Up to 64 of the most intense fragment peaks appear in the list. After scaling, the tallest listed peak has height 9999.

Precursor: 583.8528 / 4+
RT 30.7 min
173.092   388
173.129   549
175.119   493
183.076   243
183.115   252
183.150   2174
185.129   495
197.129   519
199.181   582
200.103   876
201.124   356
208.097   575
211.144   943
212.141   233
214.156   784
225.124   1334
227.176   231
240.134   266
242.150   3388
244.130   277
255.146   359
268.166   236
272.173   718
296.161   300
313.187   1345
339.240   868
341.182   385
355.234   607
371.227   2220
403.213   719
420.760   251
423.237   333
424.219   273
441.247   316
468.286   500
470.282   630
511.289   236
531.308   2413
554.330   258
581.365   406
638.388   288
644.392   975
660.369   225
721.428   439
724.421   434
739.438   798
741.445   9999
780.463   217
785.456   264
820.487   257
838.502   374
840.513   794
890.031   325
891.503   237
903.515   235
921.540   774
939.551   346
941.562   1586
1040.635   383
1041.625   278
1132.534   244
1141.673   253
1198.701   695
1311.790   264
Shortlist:
#1 IQLAQPIKELGTVTVPIKMPR	0.99
PTMs: none
Chemical formula: C106H186N28O28S
Monoisotopic mass: 2331.3712 Da
Mass error: +4.7 ppm
Backbone bonds with an ion: 15 of 20
Protein: Large ribosomal subunit protein bL9 (rplI, A0A0K2G6G8)
Protein's organism: Nitrospira moscoviensis
Neutral mass: 2331.382 Da
Peaks accounted for: 175.12 -> y1; 272.17 -> y2; 403.21 -> y3; 531.31 -> y4; 644.39 -> y5; 741.45 -> y6; 371.23 -> y6++; 840.51 -> y7; 420.76 -> y7++; 941.56 -> y8; 1040.64 -> y9; 1141.67 -> y10; 1198.70 -> y11; 1311.79 -> y12; 890.03 -> y16++; 242.15 -> b2; 355.23 -> b3; 554.33 -> b5; 255.15 -> y2-NH3; 724.42 -> y6-NH3; 225.12 -> b2-NH3; 214.16 -> a2; 173.13 -> TV-CO internal; 183.12 -> TV-H2O internal; 183.15 -> PI-CO internal; 185.13 -> LA internal; 197.13 -> VP internal; 200.10 -> AQ internal; 201.12 -> TV internal; 211.14 -> PI internal; 313.19 -> QLA internal; 339.24 -> PIK internal; 441.25 -> QLAQ internal; 468.29 -> PIKE internal; 470.28 -> PIKM internal; 581.37 -> PIKEL internal; 638.39 -> PIKELG internal

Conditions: Sample origin: Nitrospira moscoviensis. Proteins were proteolysed with trypsin. Instrument for these spectra: Q Exactive.